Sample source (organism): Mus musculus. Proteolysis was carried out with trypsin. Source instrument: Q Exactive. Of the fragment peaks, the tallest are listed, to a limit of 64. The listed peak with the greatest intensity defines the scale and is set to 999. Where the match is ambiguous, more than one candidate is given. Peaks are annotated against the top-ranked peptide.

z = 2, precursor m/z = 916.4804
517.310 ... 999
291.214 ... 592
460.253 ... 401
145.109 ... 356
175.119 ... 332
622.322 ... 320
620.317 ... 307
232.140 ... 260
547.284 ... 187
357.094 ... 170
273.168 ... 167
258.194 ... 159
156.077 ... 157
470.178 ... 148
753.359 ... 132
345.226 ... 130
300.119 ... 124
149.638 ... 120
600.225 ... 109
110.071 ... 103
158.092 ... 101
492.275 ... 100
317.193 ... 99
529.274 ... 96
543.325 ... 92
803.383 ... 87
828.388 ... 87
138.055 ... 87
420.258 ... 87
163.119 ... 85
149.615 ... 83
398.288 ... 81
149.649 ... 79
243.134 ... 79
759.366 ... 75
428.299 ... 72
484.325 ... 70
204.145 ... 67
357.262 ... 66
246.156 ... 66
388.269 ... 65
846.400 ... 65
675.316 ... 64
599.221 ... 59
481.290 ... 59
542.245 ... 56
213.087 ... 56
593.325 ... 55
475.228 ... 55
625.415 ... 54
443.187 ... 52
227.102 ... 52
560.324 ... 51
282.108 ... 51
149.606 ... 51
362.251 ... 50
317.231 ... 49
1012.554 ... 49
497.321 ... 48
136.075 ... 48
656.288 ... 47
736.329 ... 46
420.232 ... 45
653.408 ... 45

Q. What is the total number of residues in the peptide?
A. Peptide length = 14 residues.

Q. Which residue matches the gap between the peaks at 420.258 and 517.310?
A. With a residue mass of 97.053, proline (P) matches the gap of 97.052.

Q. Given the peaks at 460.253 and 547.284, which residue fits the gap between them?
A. It works out to 87.031, which fits serine (S) (residue mass 87.032).

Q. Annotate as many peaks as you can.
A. 291.214 = y(1)+; 420.258 = y(2)+; 517.310 = y(3)+; 232.140 = b(1)+; 345.226 = b(2)+; 460.253 = b(3)+; 547.284 = b(4)+; 759.366 = b(6)+; 846.400 = b(7)+; 529.274 = b(4)-H2O+; 828.388 = b(7)-H2O+; 204.145 = a(1)+; 317.231 = a(2)+; 282.108 = DSP-H2O internal; 300.119 = DSP internal; 542.245 = PDSLE internal; 656.288 = PDSLEN internal; 145.109 = tag ion

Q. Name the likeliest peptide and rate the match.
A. [iTRAQ4plex]-SIDSPDSLENIPEK[iTRAQ4plex]
Assignment confidence: 99%

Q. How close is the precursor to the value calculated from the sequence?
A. Error in ppm: +0.4 (calculated m/z 916.4800).

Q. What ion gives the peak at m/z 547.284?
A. That's b(4)+ at m/z 547.284, in other words the first 4 residues (SIDS), charge 1+.